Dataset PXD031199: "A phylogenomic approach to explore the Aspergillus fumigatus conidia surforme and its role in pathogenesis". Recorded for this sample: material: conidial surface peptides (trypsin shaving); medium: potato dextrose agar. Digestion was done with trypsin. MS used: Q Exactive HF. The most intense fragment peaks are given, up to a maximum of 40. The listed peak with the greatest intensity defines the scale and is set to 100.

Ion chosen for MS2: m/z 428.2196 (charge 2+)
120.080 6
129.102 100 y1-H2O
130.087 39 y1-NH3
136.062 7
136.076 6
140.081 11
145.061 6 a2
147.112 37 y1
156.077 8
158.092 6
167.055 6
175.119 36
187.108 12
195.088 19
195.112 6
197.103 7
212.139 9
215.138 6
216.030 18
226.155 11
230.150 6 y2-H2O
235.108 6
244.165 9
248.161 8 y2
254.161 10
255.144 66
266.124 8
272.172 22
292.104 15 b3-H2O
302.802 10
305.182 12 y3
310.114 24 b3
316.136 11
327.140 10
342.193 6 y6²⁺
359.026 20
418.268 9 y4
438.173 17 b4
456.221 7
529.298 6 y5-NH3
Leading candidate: DGHQLGTK (almost certain)
Modifications: none | Matched intensity: 45% | Cleavages seen: 6 of 7 | Observed mass: 854.425 Da | Order taken from the database: D1-G2